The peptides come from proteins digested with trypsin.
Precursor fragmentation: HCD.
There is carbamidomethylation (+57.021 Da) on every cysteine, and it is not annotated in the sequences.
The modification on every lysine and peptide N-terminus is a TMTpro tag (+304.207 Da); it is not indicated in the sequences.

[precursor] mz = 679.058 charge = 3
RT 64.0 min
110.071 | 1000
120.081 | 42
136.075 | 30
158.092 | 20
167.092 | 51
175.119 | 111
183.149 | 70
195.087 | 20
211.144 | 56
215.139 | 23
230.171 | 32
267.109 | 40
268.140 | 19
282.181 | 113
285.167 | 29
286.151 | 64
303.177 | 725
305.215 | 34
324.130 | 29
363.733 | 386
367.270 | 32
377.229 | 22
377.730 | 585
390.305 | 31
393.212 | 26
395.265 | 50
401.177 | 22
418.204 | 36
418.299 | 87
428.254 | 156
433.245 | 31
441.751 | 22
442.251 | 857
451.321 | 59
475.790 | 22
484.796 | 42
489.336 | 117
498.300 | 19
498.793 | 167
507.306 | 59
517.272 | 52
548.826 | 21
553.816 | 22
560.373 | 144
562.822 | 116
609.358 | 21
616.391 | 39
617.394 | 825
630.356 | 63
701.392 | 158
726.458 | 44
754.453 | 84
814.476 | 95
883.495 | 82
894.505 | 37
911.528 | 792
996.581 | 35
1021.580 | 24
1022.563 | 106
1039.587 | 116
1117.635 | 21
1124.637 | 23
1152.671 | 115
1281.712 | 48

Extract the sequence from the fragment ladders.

The precursor's neutral mass is 2034.152 Da, given m/z 679.058 and charge 3+.

y ladder, read from the C-terminal end, beginning with water plus a proton (19.018):
y1 175.119: +156.101 = R
y2 303.177: +128.058 = Q
y3 418.204: +115.027 = D
y4 517.272: +99.068 = V
y5 630.356: +113.084 = L/I
y6 701.392: +71.036 = A
y7 814.476: +113.084 = L/I
y8 911.528: +97.052 = P
y9 1039.587: +128.059 = Q
y10 1152.671: +113.084 = L/I
y11 1281.712: +129.041 = E
Step from the last y ion to MH+: 753.45 = a stretch that the mass alone does not identify

With a proton (1.007) as the starting point, the b ladder from the N-terminus reads:
b1 418.299: +417.292 = L/I with the terminal +304.21
b2 489.336: +71.037 = A
b3 560.373: +71.037 = A
b4 617.394: +57.021 = G
b5 754.453: +137.059 = H
b6 883.495: +129.042 = E
b7 996.581: +113.086 = L/I
b8 1124.637: +128.056 = Q

Sequence matched: LAAGHELQPLAIVDQR (theoretical mass 2034.155 Da). The mass differences alone cannot distinguish L from I.

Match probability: 99%
Fragment matches: 110.071: Imm-H | 158.092: y1-NH3 | 167.092: int(GH-CO) | 175.119: y1 | 183.149: int(PL-CO) | 195.087: int(GH) | 211.144: int(PL) | 267.109: int(HE) | 282.181: int(PLA) | 285.167: y2-H2O | 286.151: y2-NH3 | 303.177: y2 | 305.215: cleaved tag | 324.130: int(GHE) | 377.730: b5++ | 390.305: a1 | 395.265: int(PLAI) | 401.177: y3-NH3 | 418.204: y3 | 418.299: b1 | 433.245: b6-H2O++ | 442.251: b6++ | 489.336: b2 | 498.793: b7++ | 517.272: y4 | 553.816: b8-H2O++ | 560.373: b3 | 562.822: b8++ | 609.358: int(PLAIVD) | 617.394: b4 | 630.356: y5 | 701.392: y6 | 726.458: a5 | 754.453: b5 | 814.476: y7 | 883.495: b6 | 894.505: y8-NH3 | 911.528: y8 | 996.581: b7 | 1021.580: y9-H2O | 1022.563: y9-NH3 | 1039.587: y9 | 1124.637: b8 | 1152.671: y10 | 1281.712: y11